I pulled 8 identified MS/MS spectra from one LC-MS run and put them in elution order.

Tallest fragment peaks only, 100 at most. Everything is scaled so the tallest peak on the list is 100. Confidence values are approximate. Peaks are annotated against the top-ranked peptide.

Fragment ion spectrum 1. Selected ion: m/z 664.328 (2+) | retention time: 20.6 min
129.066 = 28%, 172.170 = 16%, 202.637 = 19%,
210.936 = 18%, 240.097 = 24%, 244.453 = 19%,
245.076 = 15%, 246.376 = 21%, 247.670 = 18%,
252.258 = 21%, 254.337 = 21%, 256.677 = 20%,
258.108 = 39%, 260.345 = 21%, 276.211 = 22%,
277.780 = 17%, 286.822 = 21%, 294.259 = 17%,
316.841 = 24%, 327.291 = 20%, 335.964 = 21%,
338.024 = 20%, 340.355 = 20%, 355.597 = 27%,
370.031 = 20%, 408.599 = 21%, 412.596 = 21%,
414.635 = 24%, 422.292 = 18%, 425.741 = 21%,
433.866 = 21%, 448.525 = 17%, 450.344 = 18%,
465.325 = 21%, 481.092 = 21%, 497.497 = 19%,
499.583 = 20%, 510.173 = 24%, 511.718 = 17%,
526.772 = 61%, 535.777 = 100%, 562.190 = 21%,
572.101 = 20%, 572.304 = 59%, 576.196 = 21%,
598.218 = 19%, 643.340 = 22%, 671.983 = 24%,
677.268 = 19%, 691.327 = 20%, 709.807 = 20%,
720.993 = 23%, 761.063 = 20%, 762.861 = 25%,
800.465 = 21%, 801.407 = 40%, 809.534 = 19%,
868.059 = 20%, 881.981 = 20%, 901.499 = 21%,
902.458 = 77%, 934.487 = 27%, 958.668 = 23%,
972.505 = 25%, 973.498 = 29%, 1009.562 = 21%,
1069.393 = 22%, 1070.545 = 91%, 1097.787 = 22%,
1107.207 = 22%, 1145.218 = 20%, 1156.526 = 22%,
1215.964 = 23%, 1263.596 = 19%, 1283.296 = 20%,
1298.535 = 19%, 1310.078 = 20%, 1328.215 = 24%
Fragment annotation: 572.304 (y6); 643.340 (y7); 801.407 (y9); 902.458 (y10); 973.498 (y11); 1070.545 (y12); 535.777 (y12++); 258.108 (b2); 526.772 (y12-H2O++); 240.097 (b2-H2O)
Possible peptides: {"EQPATGTAPAAEGK": "90%"}
Mods: none

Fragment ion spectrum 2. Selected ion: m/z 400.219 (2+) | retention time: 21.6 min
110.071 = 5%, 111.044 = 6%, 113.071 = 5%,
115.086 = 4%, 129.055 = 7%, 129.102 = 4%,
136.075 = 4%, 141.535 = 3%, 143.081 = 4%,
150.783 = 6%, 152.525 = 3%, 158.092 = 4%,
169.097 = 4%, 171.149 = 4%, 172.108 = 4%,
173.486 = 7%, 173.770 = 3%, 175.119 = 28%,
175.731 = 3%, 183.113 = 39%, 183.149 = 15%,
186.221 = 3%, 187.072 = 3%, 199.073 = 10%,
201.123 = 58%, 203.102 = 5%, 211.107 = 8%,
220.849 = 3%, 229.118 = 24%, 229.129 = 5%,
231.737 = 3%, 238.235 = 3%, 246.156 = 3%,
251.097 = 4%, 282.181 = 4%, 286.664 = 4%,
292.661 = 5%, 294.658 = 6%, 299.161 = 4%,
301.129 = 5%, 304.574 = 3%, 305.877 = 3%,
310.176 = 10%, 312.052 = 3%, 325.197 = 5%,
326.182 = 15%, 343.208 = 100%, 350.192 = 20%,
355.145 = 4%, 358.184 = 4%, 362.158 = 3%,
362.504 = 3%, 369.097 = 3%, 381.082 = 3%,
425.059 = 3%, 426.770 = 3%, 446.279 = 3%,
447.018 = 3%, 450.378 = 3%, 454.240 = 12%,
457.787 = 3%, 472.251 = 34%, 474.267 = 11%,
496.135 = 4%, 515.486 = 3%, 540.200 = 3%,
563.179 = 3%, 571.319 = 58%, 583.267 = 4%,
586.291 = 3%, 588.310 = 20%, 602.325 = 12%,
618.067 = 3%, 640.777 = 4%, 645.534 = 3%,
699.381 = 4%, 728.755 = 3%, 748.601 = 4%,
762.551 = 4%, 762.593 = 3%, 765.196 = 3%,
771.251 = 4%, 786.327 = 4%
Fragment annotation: 175.119 (y1); 246.156 (y2); 343.208 (y3); 472.251 (y4); 571.319 (y5); 229.118 (b2); 158.092 (y1-NH3); 229.129 (y2-NH3); 325.197 (y3-H2O); 326.182 (y3-NH3); 454.240 (y4-H2O); 211.107 (b2-H2O); 310.176 (b3-H2O); 201.123 (a2); 169.097 (int(PA))
Possible peptides: {"EVVEPAR": "99%"}
Mods: none

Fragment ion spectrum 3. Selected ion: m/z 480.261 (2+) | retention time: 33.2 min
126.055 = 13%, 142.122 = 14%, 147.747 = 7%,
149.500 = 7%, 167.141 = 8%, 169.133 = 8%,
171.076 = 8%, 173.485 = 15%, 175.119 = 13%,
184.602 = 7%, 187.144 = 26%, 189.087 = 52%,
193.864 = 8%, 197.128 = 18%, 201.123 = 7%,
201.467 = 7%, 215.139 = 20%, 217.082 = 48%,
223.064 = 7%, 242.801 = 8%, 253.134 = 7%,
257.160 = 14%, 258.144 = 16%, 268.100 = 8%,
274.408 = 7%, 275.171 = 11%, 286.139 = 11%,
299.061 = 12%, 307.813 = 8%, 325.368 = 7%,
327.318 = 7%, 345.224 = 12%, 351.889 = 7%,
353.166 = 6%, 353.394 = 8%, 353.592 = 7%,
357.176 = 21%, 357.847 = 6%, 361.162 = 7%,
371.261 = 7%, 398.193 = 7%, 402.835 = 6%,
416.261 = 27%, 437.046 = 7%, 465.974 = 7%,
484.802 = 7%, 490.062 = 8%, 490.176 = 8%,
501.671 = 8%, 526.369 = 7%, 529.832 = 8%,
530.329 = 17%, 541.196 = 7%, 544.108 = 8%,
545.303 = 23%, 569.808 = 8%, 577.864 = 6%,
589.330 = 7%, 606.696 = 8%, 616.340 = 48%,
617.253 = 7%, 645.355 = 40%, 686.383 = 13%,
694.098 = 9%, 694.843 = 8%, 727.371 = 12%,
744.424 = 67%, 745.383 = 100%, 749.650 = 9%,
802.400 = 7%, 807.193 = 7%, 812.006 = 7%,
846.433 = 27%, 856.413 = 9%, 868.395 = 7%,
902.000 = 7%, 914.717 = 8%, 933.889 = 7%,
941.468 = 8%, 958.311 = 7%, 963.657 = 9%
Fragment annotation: 175.119 (y1); 345.224 (y3); 416.261 (y4); 545.303 (y5); 616.340 (y6); 745.383 (y7); 846.433 (y8); 215.139 (b2); 257.160 (y2-NH3); 727.371 (y7-H2O); 197.128 (b2-H2O); 187.144 (a2)
Possible peptides: {"LTEAEAAVR": "99%"}
Mods: none

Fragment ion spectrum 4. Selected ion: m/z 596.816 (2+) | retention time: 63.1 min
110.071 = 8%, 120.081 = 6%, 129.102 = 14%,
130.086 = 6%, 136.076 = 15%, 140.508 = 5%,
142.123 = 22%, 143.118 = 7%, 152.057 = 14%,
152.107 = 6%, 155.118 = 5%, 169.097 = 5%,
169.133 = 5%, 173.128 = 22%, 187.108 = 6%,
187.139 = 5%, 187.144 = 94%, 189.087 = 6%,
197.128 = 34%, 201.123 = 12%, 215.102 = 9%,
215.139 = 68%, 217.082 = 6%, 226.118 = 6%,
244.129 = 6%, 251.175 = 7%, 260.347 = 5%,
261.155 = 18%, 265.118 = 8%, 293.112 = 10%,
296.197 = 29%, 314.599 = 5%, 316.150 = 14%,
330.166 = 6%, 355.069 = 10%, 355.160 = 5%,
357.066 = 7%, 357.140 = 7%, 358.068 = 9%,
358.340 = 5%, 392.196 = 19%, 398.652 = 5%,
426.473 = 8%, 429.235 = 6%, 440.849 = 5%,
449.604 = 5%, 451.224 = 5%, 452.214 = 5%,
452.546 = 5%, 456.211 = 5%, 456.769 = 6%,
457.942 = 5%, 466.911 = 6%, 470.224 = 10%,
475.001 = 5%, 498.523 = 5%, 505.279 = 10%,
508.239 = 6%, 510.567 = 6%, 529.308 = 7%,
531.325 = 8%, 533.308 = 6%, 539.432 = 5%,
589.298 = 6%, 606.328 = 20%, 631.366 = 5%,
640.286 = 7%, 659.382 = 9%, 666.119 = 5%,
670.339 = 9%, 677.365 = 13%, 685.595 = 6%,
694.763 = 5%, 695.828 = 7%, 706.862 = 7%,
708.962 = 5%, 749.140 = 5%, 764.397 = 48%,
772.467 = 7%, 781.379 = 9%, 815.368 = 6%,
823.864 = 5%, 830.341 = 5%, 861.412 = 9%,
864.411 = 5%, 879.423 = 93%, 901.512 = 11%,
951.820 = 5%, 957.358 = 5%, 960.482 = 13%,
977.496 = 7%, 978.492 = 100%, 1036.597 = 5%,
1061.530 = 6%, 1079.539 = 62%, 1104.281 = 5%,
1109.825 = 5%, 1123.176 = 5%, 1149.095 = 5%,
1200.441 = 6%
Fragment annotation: 261.155 (y2); 392.196 (y3); 505.279 (y4); 606.328 (y5); 677.365 (y6); 764.397 (y7); 879.423 (y8); 978.492 (y9); 1079.539 (y10); 215.139 (b2); 429.235 (b4); 129.102 (y1-H2O); 130.086 (y1-NH3); 244.129 (y2-NH3); 589.298 (y5-NH3); 861.412 (y8-H2O); 960.482 (y9-H2O); 1061.530 (y10-H2O); 197.128 (b2-H2O); 296.197 (b3-H2O); 670.339 (b7-H2O); 187.144 (a2); 173.128 (int(TV-CO)); 187.108 (int(VD-CO)); 201.123 (int(TV)); 215.102 (int(VD)); 316.150 (int(TVD))
Possible peptides: {"ITVDSATLMNK": "99%"}
Mods: none

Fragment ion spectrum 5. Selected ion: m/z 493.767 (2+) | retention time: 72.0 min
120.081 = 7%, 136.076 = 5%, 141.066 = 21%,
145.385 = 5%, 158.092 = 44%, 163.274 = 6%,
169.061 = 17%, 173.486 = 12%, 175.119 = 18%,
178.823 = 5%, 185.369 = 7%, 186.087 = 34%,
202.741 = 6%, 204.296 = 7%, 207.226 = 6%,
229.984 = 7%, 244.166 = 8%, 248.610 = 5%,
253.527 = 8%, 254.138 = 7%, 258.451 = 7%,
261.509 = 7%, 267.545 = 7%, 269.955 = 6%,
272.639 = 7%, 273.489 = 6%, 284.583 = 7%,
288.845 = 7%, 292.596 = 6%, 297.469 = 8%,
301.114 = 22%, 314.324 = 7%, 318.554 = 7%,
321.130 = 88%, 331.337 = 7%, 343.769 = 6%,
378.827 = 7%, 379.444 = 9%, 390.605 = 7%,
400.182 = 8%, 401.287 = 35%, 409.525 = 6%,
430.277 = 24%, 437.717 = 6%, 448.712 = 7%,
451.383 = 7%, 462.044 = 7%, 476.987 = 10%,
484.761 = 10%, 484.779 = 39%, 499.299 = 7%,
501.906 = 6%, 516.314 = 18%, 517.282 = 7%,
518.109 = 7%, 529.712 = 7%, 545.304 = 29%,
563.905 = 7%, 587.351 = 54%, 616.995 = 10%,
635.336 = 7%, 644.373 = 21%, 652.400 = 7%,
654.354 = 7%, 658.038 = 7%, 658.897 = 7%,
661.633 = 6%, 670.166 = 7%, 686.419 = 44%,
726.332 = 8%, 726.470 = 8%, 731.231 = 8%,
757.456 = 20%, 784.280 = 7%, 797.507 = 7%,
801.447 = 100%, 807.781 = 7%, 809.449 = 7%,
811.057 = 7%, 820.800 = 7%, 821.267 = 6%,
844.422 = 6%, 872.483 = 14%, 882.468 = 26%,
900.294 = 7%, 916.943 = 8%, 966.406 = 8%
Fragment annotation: 175.119 (y1); 401.287 (y3); 516.314 (y4); 587.351 (y5); 686.419 (y6); 801.447 (y7); 872.483 (y8); 186.087 (b2); 301.114 (b3); 400.182 (b4); 169.061 (b2-NH3); 158.092 (a2); 484.761 (prec-H2O++)
Possible peptides: {"NADVADILR": "99%"}
Mods: none
Likely also present: QTLVDALAR [z=2] - 430.277 (y4); 545.304 (y5); 644.373 (y6); 757.456 (y7)

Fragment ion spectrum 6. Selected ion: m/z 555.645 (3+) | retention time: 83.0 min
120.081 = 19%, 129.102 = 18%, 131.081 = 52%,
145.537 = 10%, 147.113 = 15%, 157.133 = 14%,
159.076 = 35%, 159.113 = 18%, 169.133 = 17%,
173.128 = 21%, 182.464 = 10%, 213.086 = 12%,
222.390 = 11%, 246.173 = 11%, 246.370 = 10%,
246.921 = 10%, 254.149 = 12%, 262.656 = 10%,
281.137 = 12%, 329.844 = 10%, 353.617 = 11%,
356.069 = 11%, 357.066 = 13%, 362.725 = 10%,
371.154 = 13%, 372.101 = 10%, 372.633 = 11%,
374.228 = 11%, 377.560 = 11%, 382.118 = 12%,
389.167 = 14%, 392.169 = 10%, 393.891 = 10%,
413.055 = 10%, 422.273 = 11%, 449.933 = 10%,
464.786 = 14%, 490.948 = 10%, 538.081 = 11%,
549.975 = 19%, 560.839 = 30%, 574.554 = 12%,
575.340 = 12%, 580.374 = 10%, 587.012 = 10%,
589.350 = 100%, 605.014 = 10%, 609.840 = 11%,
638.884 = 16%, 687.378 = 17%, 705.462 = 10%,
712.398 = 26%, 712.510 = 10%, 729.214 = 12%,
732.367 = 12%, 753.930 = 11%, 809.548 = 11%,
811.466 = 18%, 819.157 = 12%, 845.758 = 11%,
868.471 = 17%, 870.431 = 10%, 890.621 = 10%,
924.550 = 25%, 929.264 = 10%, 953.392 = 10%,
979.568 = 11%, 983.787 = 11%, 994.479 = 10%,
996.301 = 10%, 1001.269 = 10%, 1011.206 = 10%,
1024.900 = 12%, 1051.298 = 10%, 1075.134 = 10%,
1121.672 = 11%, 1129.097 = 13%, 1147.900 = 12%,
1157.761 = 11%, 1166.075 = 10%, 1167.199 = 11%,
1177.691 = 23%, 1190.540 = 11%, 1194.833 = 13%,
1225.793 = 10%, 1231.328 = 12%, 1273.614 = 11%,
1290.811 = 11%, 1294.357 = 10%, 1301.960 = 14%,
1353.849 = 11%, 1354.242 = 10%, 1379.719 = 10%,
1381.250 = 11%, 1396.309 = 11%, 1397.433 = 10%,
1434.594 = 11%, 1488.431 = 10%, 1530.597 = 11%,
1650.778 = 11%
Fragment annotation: 147.113 (y1); 575.340 (y5); 712.398 (y6); 811.466 (y7); 924.550 (y8); 560.839 (y10++); 1177.691 (y11); 589.350 (y11++); 638.884 (y12++); 753.930 (y14++); 159.076 (b2); 389.167 (b4); 129.102 (y1-H2O); 371.154 (b4-H2O); 131.081 (a2); 549.975 (prec-NH3+++); 254.149 (int(VGP))
Possible peptides: {"SAETVGPVLVHVVTEK": "99%"}
Mods: none

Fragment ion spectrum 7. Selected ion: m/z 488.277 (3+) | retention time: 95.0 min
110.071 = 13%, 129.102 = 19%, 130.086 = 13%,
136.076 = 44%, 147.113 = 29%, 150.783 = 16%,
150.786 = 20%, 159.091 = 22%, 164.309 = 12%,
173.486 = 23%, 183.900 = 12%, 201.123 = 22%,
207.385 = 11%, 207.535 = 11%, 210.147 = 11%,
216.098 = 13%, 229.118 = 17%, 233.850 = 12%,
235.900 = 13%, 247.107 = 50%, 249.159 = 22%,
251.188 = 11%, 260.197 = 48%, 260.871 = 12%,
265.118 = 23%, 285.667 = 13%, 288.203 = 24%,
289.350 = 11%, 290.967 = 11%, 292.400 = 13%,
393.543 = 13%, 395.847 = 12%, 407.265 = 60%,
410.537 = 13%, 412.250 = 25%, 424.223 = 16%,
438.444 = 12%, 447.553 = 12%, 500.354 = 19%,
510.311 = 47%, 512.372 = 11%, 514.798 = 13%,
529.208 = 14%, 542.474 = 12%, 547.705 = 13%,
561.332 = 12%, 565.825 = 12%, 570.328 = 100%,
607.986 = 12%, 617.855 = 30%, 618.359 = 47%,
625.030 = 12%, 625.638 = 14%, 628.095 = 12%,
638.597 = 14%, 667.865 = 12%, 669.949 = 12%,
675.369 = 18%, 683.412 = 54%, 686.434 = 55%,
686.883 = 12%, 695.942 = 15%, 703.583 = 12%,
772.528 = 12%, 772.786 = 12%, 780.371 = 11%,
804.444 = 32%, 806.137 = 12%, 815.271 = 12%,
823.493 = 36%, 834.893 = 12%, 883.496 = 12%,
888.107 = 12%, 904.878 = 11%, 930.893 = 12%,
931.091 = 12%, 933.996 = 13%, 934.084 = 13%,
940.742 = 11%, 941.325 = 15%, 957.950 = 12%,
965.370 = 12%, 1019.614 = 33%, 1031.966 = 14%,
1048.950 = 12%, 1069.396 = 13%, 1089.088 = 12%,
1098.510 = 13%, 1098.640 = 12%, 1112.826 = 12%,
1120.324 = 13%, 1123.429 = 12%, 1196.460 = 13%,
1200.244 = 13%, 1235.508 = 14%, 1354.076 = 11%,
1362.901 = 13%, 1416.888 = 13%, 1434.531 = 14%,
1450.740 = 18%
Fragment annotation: 288.203 (y2); 500.354 (y4); 686.434 (y5); 823.493 (y6); 412.250 (y6++); 1019.614 (y8); 510.311 (y8++); 617.855 (y10++); 675.369 (y11++); 229.118 (b2); 565.825 (y9-NH3++); 201.123 (a2); 110.071 (imm. H); 159.091 (imm. W)
Possible peptides: {"LDSQPVHWVLLR": "99%"}
Mods: none

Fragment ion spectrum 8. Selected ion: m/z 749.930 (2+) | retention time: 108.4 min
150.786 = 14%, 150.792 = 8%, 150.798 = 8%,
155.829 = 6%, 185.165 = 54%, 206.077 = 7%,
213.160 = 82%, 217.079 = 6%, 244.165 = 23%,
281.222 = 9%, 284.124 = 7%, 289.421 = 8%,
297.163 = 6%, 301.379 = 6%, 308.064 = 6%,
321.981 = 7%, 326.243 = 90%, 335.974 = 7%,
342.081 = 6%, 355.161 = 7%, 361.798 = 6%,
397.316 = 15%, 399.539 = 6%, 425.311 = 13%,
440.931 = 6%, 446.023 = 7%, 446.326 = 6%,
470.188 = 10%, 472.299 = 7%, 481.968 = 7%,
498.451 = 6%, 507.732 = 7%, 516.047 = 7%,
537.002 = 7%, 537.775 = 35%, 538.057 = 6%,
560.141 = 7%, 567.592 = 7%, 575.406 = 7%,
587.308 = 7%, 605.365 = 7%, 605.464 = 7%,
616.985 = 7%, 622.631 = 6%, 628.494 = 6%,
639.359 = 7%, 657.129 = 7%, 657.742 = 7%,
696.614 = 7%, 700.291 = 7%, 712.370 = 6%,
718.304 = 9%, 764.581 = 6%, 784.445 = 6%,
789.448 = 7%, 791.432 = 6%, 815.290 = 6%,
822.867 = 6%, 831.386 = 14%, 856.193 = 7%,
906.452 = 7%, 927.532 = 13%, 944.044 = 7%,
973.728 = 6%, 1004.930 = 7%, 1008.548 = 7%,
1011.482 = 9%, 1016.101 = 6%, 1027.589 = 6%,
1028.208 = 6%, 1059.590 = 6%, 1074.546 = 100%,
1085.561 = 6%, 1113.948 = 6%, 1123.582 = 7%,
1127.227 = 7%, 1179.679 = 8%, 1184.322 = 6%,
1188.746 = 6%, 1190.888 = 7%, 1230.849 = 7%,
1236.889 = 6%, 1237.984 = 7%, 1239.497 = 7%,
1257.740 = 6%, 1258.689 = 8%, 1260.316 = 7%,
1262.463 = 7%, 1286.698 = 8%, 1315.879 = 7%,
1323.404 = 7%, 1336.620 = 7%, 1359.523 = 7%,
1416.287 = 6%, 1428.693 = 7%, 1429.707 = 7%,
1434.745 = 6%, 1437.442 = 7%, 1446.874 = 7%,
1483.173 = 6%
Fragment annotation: 244.165 (y2); 605.365 (y5); 791.432 (y7); 906.452 (y8); 1074.546 (y10); 537.775 (y10++); 587.308 (y11++); 1286.698 (y12); 213.160 (b2); 326.243 (b3); 425.311 (b4); 185.165 (a2); 397.316 (a4); 284.124 (int(PAD)); 355.161 (int(PADA)); 470.188 (int(PADAD))
Possible peptides: {"LVLVPADADTFLPK": "99%"}
Mods: none

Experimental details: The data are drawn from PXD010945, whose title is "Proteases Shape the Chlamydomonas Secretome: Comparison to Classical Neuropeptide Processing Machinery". Source species: Chlamydomonas reinhardtii. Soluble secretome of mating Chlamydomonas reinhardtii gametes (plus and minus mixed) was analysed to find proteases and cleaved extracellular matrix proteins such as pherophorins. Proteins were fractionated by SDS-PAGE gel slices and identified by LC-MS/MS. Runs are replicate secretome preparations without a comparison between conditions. Sample details: material: soluble secretome of mating gametes; extract: SDS-PAGE gel slice, tryptic digest. Protein digestion was performed with trypsin. Measured on Orbitrap Fusion.